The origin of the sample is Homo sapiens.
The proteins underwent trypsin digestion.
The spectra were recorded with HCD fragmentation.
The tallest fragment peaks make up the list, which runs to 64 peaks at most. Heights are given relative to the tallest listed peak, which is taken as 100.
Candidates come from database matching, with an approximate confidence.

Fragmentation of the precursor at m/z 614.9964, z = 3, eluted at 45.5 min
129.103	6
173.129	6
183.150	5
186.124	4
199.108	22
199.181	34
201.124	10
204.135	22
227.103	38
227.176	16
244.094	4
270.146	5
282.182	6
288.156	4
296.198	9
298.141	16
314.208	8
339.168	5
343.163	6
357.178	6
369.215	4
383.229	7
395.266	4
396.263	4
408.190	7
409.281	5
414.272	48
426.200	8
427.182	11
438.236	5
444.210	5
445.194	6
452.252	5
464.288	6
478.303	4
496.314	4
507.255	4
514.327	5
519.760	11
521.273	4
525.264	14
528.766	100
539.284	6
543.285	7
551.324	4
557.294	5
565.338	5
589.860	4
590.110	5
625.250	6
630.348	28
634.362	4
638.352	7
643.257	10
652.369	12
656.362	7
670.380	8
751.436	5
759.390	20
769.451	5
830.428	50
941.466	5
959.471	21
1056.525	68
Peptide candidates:
1. IISLSSSVPEAESQ[+0.9840]PIGK	99%
Calculated mass: 1841.9622 Da
Precursor error: +2.8 ppm
Observed mass: 1841.967 Da
Fragment matches:
129.103	6 = y(1)-H2O
173.129	6 = internal IS-CO
183.150	5 = unassigned
186.124	4 = y(2)-H2O
199.108	22 = internal PE-CO
199.181	34 = a(2)
201.124	10 = internal IS
204.135	22 = y(2)
227.103	38 = internal PE
227.176	16 = b(2)
244.094	4 = unassigned
270.146	5 = internal SLS-H2O
282.182	6 = unassigned
288.156	4 = internal SLS
296.198	9 = b(3)-H2O
298.141	16 = internal PEA
314.208	8 = b(3)
339.168	5 = unassigned
343.163	6 = unassigned
357.178	6 = unassigned
369.215	4 = unassigned
383.229	7 = unassigned
395.266	4 = unassigned
396.263	4 = y(4)-H2O
408.190	7 = unassigned
409.281	5 = b(4)-H2O
414.272	48 = y(4)
426.200	8 = unassigned
427.182	11 = internal PEAE
438.236	5 = unassigned
444.210	5 = unassigned
445.194	6 = unassigned
452.252	5 = unassigned
464.288	6 = unassigned
478.303	4 = unassigned
496.314	4 = b(5)-H2O
507.255	4 = unassigned
514.327	5 = b(5)
519.760	11 = y(10)-H2O++
521.273	4 = unassigned
525.264	14 = unassigned
528.766	100 = y(10)++
539.284	6 = unassigned
543.285	7 = unassigned
551.324	4 = unassigned
557.294	5 = unassigned
565.338	5 = unassigned
589.860	4 = unassigned
590.110	5 = unassigned
625.250	6 = unassigned
630.348	28 = y(6)
634.362	4 = unassigned
638.352	7 = unassigned
643.257	10 = internal PEAESQ[+0.9840]
652.369	12 = unassigned
656.362	7 = unassigned
670.380	8 = b(7)-H2O
751.436	5 = unassigned
759.390	20 = y(7)
769.451	5 = b(8)-H2O
830.428	50 = y(8)
941.466	5 = y(9)-H2O
959.471	21 = y(9)
1056.525	68 = y(10)